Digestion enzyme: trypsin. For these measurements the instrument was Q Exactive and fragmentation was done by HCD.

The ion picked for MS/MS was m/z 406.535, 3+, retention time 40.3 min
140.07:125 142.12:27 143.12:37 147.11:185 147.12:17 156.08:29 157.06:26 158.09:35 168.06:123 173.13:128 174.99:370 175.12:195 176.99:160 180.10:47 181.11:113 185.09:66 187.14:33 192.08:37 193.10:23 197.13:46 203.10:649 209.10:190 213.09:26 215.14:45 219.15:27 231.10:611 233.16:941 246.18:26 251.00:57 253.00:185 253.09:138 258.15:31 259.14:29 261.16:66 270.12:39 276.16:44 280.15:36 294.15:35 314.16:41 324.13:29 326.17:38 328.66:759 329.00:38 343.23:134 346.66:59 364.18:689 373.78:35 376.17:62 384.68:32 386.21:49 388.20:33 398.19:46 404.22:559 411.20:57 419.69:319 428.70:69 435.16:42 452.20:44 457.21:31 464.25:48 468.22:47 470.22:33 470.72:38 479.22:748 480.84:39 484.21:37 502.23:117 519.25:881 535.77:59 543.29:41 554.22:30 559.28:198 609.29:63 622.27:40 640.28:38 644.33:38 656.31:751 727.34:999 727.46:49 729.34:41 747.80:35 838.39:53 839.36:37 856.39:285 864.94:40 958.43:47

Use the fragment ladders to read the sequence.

Taking the precursor at m/z 406.535 with its charge of 3+, we get a neutral mass of 1216.583 Da.

y series read C-terminus first; origin at water plus a proton (19.018):
y1 175.12: +156.10 = R
y2 276.16: +101.04 = T
y3 404.22: +128.06 = Q
y4 519.25: +115.03 = D
y5 656.31: +137.06 = H
y6 727.34: +71.03 = A
y7 856.39: +129.05 = E
Delta (MH+ - last y): 361.20 = a gap that this step does not resolve

Sequence with mass gaps: [361.20 Da]EAHDQTR.

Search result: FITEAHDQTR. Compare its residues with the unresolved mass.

361.20 Da is FIT, whose residues add up to 361.200.
Peptide mass: 1216.584 Da (calculated).

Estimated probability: 99%
Peak identities: y1 at 175.12, y2 at 276.16, y3 at 404.22, y4 at 519.25, y5 at 656.31, y5++ at 328.66, y6 at 727.34, y6++ at 364.18, y7 at 856.39, y7++ at 428.70, y8++ at 479.22, y9++ at 535.77, b2 at 261.16, y1-NH3 at 158.09, y2-H2O at 258.15, y2-NH3 at 259.14, y3-H2O at 386.21, y4-NH3 at 502.23, y7-H2O at 838.39, y7-NH3 at 839.36, y7-H2O++ at 419.69, y8-H2O++ at 470.22, a2 at 233.16, internal AH-CO at 181.11, internal IT-CO at 187.14, internal IT-H2O at 197.13, internal TE-CO at 203.10, internal AH at 209.10, internal TE-H2O at 213.09, internal IT at 215.14, internal TE at 231.10, internal HD at 253.09, internal AHD at 324.13, y8-H2O++ isotope at 470.72